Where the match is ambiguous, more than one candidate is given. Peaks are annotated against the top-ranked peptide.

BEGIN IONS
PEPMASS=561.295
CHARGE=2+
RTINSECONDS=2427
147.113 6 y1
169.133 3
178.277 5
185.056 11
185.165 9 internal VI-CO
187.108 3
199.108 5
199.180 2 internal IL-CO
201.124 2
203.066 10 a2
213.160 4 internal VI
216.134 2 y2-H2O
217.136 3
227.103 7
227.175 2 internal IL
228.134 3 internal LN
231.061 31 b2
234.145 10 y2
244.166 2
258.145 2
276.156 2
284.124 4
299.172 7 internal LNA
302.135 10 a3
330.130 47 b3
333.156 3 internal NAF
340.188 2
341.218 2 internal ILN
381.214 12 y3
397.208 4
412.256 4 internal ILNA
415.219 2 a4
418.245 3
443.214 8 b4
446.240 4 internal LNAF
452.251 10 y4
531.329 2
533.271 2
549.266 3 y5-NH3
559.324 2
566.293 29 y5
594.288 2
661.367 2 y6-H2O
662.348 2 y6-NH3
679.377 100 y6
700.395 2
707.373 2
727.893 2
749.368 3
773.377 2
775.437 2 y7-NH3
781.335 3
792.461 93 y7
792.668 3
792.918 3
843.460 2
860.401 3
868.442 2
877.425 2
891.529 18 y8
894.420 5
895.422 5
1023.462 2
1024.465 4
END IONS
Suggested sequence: DDVILNAFSK
Confidence: high
Elemental formula: C50H80N12O17
Theoretical neutral mass: 1120.5764 Da
Intensity explained: 80%
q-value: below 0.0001
Taxon: Homo sapiens
Residues whose order the peaks leave open: none

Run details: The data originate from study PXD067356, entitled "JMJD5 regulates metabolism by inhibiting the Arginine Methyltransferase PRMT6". Species listed for the study: Homo sapiens and Mus musculus. Sample details: genotype: JMJD5 catalytically dead mutant. The sample was digested using trypsin. These are HCD spectra acquired on Orbitrap Fusion Lumos.